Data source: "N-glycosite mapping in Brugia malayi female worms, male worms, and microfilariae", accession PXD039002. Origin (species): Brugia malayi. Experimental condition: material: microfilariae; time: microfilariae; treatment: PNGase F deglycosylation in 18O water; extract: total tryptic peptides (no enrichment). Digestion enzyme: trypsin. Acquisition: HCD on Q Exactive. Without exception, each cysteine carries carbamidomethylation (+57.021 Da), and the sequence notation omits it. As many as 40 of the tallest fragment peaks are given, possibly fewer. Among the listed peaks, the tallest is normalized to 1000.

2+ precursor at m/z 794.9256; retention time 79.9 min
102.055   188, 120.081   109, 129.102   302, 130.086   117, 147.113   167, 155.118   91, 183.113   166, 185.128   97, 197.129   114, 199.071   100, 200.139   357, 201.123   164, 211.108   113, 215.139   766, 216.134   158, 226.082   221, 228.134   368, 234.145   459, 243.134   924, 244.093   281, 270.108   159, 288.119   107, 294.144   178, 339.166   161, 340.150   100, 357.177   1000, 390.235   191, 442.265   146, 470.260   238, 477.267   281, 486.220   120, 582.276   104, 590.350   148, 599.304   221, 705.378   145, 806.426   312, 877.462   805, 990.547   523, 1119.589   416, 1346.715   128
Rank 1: IENLEIATDLSGVSK
ID confidence: 0.99
Could also be: nothing close
Modifications: none
Error: +0.7 ppm
Matched intensity: 93%
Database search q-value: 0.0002
Precursor neutral mass: 1587.837 Da
Residues whose order the peaks leave open: I1-E2, G12-V13
Annotated peaks: imm E 102.055 | y1-H2O 129.102 | y1-NH3 130.086 | y1 147.113 | internal-LS-H2O 183.113 | internal-IA 185.128 | internal-NL-CO 200.139 | internal-LS 201.123 | a2 215.139 | y2-H2O 216.134 | internal-EN-H2O 226.082 | internal-NL 228.134 | y2 234.145 | b2 243.134 | internal-EN 244.093 | internal-ATD-H2O 270.108 | internal-ATD 288.119 | b3-H2O 339.166 | b3-NH3 340.150 | b3 357.177 | y4 390.235 | a4 442.265 | b4 470.260 | y5 477.267 | internal-ENLE 486.220 | b5-NH3 582.276 | y6 590.350 | b5 599.304 | y7 705.378 | y8 806.426 | y9 877.462 | y10 990.547 | y11 1119.589 | y13 1346.715